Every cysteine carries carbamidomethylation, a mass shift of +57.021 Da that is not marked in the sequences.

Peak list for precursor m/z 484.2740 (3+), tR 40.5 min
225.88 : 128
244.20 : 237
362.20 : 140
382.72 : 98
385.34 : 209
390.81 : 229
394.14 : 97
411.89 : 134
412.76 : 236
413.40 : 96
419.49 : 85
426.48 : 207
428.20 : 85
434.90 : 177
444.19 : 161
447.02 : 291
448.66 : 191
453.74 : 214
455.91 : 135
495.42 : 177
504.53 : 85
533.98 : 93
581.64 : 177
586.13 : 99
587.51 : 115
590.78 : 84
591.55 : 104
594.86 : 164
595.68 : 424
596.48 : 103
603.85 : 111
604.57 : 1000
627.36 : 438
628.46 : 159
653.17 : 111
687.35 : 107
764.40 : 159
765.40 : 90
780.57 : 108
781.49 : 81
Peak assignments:
244.20,y2 +PK
444.19,y4 +TV
687.35,y6 +KD
412.76,y7++ +H
533.98,y9++ +LE
591.55,y10++ +D
627.36,b5
764.40,b6 +H
382.72,b6++
504.53,b8++ +KD
604.57,b10++ +TV
495.42,b8-H2O++
595.68,b10-H2O++ or b10-NH3++
628.46,b5 isotope
765.40,b6 isotope
Sequence: IRDLEHKDTVPK
Assignment confidence: very high, 99%
Calculated monoisotopic mass: 1449.7940 Da | Precursor error: +4.3 ppm | Bond coverage: 6 of 11 | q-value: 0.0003 | From protein: Microtubule associated protein 1A (MAP1A, A0A3Q1M9Z4) | Residues: 1814-1825 | Taxon: Bos taurus

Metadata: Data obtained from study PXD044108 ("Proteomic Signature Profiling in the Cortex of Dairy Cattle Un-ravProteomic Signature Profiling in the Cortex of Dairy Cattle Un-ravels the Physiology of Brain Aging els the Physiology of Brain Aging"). This sample is of Bos taurus origin. Digestion was done with trypsin. Instrument: LTQ Orbitrap; fragmentation: CID. The fragment scans are low resolution (about ±0.5 m/z).